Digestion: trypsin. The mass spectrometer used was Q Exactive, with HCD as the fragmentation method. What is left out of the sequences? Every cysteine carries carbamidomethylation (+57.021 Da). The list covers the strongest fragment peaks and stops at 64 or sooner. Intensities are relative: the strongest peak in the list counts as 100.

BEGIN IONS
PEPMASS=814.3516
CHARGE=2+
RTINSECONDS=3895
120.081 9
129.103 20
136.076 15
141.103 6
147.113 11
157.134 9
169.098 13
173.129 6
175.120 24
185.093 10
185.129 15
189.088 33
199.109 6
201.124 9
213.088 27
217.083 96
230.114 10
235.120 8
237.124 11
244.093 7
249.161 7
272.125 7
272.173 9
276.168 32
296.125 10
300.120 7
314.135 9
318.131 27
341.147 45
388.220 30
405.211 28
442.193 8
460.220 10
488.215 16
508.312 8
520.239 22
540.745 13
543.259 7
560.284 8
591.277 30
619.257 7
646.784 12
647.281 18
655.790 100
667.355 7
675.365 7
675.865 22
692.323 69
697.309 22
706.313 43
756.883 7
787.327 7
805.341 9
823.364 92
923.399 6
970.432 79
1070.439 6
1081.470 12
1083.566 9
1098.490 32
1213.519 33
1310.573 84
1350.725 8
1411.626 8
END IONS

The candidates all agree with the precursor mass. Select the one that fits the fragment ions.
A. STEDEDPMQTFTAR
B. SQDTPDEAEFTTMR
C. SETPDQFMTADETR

Best fit: C

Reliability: almost certain, 99%
Explained peaks:
y11^2+ 655.79
b2 217.08
y7 823.36
y11 1310.57
y8 970.43
y6 692.32
int PDQ 341.15
y12^2+ 706.31
a2 189.09
y10 1213.52
y2 276.17
y9 1098.49
y5 591.28
y3 405.21
b3 318.13
int PD 213.09
y1 175.12
y12-H2O^2+ 697.31
y4 520.24
y11-NH3^2+ 647.28
int PDQF 488.22
y9-H2O^2+ 540.75
y9-NH3 1081.47
y11-H2O^2+ 646.78
int TPD-H2O 296.13
int PD-CO 185.09
immonium F 120.08
b7 805.34
int TPD 314.14
y12 1411.63
int TPDQ 442.19
b3-H2O 300.12
int DQ 244.09
int PDQFM 619.26
b7-H2O 787.33
int TP 199.11